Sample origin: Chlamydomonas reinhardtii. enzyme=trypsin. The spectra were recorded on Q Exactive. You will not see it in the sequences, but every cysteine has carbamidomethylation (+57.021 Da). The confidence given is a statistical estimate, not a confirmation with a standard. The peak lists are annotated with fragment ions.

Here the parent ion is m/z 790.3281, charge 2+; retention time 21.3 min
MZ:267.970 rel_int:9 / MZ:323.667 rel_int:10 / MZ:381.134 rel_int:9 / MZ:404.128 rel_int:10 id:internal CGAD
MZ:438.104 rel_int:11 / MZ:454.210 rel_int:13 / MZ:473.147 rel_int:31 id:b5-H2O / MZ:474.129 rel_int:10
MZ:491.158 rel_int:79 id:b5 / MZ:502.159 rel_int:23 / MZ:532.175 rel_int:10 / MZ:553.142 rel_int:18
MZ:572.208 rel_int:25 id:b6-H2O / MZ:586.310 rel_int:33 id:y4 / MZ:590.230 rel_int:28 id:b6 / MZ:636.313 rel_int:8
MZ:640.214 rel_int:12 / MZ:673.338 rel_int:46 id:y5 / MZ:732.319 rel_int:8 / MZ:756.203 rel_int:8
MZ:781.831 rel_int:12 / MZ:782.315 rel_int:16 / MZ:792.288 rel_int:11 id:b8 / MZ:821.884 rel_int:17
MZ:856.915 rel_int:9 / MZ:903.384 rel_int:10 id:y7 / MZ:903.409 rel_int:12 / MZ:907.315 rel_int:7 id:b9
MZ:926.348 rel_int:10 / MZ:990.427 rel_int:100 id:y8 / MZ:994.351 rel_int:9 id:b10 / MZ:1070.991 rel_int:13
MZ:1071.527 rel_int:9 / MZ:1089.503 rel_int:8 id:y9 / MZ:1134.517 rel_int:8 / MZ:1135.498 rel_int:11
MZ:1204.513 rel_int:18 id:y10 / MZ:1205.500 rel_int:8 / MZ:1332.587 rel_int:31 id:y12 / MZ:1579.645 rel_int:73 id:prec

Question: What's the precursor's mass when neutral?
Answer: Mass (neutral) 1578.642 Da, computed as (m/z − 1.00728) × 2.

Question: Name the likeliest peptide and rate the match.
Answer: SCGADVSDDSPWQR
Estimated confidence: firm, 99%

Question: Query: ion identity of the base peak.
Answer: The peak at m/z 990.427 is assigned to y8, which represents the last 8 residues (SDDSPWQR), charge 1+.

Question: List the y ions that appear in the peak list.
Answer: y4, y5, y7, y8, y9, y10 and y12.

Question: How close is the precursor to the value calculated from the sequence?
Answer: The calculated value is m/z 790.3257, and the resulting error is +3.0 ppm.

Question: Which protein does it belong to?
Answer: RNB domain-containing protein (CHLRE_03g208100v5, A0A2K3DYW2), residues 264 to 277.